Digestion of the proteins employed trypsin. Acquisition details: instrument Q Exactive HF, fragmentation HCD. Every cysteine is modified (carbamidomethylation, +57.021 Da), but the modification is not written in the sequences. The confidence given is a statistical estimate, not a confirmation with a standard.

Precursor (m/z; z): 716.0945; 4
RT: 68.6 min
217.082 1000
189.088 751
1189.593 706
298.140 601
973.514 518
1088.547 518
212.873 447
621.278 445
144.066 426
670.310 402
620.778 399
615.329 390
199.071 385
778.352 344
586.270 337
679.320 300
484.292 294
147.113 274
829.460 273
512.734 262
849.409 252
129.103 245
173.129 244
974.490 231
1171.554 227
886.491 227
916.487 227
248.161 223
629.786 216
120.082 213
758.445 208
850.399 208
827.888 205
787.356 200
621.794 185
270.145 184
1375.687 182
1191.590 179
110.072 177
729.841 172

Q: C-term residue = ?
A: K, lysine.

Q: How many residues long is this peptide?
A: 26 residues in total.

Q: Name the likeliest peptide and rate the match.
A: DTVSSGNHIHYQFSVTDGSLTMHVTK
Est. probability: 99%

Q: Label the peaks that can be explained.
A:
| m/z | ion |
|---|---|
| 147.11 | y1 |
| 248.16 | y2 |
| 484.29 | y4 |
| 615.33 | y5 |
| 829.46 | y7 |
| 916.49 | y8 |
| 973.51 | y9 |
| 1088.55 | y10 |
| 1189.59 | y11 |
| 1375.69 | y13 |
| 849.41 | y23(3+) |
| 217.08 | b2 |
| 670.31 | b12(2+) |
| 787.36 | b14(2+) |
| 129.10 | y1-H2O |
| 199.07 | b2-H2O |
| 298.14 | b3-H2O |
| 778.35 | b14-H2O(2+) |
| 827.89 | b15-H2O(2+) |
| 189.09 | a2 |
| 110.07 | immonium H |
| 120.08 | immonium F |

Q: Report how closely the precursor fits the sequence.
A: The error is +1.4 ppm relative to the theoretical m/z of 716.0935.

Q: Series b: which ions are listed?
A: b2, b12 and b14.